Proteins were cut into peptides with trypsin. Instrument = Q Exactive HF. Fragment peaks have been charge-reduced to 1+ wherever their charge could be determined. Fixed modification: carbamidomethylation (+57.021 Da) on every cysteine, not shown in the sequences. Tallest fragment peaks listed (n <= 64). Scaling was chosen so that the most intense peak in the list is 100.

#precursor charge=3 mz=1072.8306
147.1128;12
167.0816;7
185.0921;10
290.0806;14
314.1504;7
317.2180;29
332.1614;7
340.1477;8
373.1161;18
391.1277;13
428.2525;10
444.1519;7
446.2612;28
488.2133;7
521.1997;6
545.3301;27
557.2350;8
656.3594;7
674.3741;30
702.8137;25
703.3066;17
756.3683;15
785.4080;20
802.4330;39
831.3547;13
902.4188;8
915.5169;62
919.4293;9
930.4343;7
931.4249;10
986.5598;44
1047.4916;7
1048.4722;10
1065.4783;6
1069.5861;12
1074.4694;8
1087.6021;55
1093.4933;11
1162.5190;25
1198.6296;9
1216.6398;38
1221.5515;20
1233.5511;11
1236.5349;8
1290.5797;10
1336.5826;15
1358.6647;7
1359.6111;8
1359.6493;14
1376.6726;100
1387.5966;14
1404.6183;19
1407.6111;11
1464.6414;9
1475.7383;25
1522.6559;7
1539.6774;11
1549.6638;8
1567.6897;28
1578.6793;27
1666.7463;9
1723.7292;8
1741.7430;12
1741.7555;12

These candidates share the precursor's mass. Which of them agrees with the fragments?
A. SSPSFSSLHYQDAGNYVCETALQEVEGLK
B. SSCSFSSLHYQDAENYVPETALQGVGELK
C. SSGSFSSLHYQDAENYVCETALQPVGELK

A. The b and y ions that match come to 20 for A, 4 for B and 4 for C.

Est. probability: 99%
Fragment matches: y12 (1376.67), y8 (915.52), y10 (1087.60), y9 (986.56), y7 (802.43), y11 (1216.64), y6 (674.37), y3 (317.22), y4 (446.26), y5 (545.33), b15 (1578.68), y13 (1475.74), y7-NH3 (785.41), b11 (1221.55), internal-CET-H2O (373.12), b12 (1336.58), internal-CE (290.08), y12-NH3 (1359.65), internal-CET (391.13), y1 (147.11), b16 (1741.74), y10-H2O (1069.59), b13 (1407.61), b10 (1093.49), y4-H2O (428.25), internal-SP (185.09), y11-H2O (1198.63), b14 (1464.64), b16-H2O (1723.73), internal-SP-H2O (167.08), b5-H2O (488.21), y12-H2O (1358.66), internal-PSF-H2O (314.15), b9 (930.43), y6-H2O (656.36), internal-PSF (332.16)